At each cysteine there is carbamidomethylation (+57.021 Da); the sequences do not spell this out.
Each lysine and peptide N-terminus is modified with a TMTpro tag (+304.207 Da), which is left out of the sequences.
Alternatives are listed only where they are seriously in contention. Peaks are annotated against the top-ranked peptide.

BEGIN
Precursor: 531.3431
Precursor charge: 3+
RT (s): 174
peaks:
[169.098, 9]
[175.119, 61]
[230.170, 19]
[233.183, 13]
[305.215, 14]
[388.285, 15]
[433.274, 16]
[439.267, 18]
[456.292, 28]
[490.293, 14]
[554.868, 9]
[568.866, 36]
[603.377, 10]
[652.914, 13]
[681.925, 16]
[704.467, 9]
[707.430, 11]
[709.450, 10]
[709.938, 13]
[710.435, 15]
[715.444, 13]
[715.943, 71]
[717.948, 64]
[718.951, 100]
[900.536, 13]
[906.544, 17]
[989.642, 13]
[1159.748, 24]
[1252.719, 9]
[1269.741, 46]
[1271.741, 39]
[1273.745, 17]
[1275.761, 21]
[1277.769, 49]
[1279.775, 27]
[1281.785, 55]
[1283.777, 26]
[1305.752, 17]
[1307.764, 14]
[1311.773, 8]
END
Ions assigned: 175.119: y_1, 568.866: b_5++, 456.292: y_4, 1159.748: y_8, 439.267: y_4-NH3, 433.274: b_1, 305.215: intact tag, 490.293: b_2, 652.914: b_7++, 989.642: y_6, 709.450: b_8++, 603.377: b_3
Matches:
* QGITKPAIR - 99%
Elemental formula: C59[13C]14H128N16[15N]4O18
Share of listed intensity explained: 26%
Cleavages seen: 6 of 8
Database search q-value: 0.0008
Protein match: Histone H4 (H4C1, P62805)
Residues: 28-36
Measured neutral mass: 1591.007 Da
Termini: one end was not made by the enzyme
Residues the ladder does not order: T4-K5, P6-A7

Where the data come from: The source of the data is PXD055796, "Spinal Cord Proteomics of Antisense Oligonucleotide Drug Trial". In terms of species, the sample is from Homo sapiens. Conditions of this sample: run type: fraction series; material: spinal cord tissue; extract: high-pH reversed-phase peptide fraction; fraction: 23. Protease: trypsin. The peptide ions were fragmented by HCD; the mass spectrometer was Orbitrap Astral.